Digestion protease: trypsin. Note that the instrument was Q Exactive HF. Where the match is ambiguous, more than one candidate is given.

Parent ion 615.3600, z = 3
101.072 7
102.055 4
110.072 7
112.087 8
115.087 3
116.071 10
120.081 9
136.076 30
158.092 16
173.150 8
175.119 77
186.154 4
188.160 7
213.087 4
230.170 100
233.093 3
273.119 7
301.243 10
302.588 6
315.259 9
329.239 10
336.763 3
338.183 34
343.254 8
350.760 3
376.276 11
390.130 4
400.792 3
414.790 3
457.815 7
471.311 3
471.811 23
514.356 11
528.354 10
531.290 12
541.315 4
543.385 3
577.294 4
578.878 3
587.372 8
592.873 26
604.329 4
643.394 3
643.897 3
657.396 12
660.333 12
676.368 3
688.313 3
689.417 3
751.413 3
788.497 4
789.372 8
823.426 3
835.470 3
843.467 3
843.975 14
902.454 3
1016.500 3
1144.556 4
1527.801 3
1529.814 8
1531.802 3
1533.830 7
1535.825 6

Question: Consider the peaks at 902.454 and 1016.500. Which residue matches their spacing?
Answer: The peaks are 114.046 apart, matching asparagine (N) with residue mass 114.043.

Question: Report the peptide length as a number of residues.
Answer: Number of residues: 11.

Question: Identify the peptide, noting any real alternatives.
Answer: [+229.1629]-LK[+229.1629]QNLEEQLDR (confidence 99%)

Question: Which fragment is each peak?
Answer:
ion	m/z
Imm-Q	101.072
Imm-E	102.055
Imm-R-NH3	112.087
y1-NH3	158.092
y1	175.119
whole tag	230.170
y2-NH3	273.119
a1	315.259
b1	343.254
b2++	350.760
b3++	414.790
b4++	471.811
b5++	528.354
y4	531.290
b6++	592.873
b7++	657.396
y5	660.333
y10++	751.413
y6	789.372
y7	902.454
y8	1016.500
y9	1144.556

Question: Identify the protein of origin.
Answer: Protein LZIC (Lzic, Q8K3C3), residues 12 to 22.

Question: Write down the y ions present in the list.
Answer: y1, y4, y5, y6, y7, y8, y9 and y10.

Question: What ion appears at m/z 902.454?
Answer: m/z 902.454 represents y7, namely the last 7 residues (LEEQLDR), charge 1+.

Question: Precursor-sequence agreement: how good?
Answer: Calculated m/z: 615.3596; error: +0.7 ppm.